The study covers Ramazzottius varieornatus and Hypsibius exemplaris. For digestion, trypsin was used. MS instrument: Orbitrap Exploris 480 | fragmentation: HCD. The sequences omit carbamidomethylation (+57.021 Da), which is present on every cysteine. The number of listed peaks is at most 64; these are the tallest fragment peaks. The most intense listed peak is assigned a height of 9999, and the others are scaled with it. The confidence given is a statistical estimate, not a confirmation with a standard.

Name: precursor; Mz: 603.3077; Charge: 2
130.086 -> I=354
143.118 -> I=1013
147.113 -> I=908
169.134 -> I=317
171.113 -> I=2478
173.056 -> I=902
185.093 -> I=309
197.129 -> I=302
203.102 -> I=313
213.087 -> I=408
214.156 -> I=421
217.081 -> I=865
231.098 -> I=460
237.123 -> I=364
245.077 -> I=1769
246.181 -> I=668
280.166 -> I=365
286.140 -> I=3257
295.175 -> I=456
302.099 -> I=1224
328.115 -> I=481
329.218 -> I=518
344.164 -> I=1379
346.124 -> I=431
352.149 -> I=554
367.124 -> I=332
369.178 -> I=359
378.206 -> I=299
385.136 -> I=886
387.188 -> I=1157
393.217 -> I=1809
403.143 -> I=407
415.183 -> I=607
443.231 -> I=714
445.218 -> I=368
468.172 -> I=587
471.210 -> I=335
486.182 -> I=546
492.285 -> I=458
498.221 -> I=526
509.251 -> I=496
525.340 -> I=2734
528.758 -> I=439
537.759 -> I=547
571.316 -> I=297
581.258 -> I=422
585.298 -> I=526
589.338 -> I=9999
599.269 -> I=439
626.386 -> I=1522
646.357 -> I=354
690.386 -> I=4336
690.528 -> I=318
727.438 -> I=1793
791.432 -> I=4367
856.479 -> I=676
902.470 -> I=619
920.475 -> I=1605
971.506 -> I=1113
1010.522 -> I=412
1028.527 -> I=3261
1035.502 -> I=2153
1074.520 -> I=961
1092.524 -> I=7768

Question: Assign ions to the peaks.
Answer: 147.113: y1, 246.181: y2, 393.217: y3, 492.285: y4, 589.338: y5, 295.175: y5 2+, 690.386: y6, 791.432: y7, 920.475: y8, 1035.502: y9, 1092.524: y10, 171.113: b2, 286.140: b3, 415.183: b4, 130.086: y1-NH3, 329.218: y3-CH4SO, 525.340: y5-CH4SO, 626.386: y6-CH4SO, 727.438: y7-CH4SO, 856.479: y8-CH4SO, 902.470: y8-H2O, 971.506: y9-CH4SO, 509.251: y9-H2O 2+, 1028.527: y10-CH4SO, 1074.520: y10-H2O, 537.759: y10-H2O 2+, 498.221: b5-H2O, 599.269: b6-H2O, 143.118: a2, 387.188: a4, 169.134: internal-PV-CO, 173.056: internal-GD, 185.093: internal-TT-H2O, 197.129: internal-PV, 203.102: internal-TT, 213.087: internal-ET-H2O, 217.081: internal-DE-CO, 231.098: internal-ET, 245.077: internal-DE, 302.099: internal-GDE, 328.115: internal-DET-H2O, 344.164: internal-PVM[Oxidation], 346.124: internal-DET, 403.143: internal-GDET, 443.231: internal-PVM[Oxidation]V

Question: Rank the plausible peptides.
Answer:
* IGDETTPVM[Oxidation]VK (confidence 0.99)